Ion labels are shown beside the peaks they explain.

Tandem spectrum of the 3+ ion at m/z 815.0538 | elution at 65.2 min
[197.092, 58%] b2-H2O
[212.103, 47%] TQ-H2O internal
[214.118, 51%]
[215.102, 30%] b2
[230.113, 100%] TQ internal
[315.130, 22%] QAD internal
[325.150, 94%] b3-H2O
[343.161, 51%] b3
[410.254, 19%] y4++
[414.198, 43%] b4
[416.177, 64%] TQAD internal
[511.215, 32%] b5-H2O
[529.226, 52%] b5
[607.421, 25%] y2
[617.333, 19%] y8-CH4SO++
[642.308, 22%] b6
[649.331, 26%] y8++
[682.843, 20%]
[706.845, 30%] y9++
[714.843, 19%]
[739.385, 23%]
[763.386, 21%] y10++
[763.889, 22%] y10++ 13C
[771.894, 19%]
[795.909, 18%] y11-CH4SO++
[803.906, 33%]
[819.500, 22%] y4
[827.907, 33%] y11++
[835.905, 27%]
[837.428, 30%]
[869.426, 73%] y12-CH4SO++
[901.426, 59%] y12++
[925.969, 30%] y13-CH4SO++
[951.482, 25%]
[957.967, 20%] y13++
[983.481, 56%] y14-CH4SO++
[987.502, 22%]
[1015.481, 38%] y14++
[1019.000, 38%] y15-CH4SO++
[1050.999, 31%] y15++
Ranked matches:
1. [+42.0106]-ATQADLM[+15.9949]ELDMAM[+15.9949]EPDRK[+304.2071] (65%)
2. [+42.0106]-ATQADLM[+15.9949]ELDM[+15.9949]AMEPDRK[+304.2071] (30%)
Organism: Mus musculus

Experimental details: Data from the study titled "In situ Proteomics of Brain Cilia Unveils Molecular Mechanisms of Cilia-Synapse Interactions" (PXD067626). The sample was prepared from Mus musculus. Proximity biotinylation with an Arl13b-TurboID knock-in mouse was used to map the proteome of primary cilia in brain and compare it with kidney cilia. Streptavidin-enriched biotinylated proteins from TurboID and control tissues were quantified by multiplexed TMTpro proteomics after high-pH fractionation. Sample details: extract: streptavidin-enriched biotinylated proteins; fraction: fraction 2. Enzyme used for proteolysis: trypsin. Fragmentation used: HCD.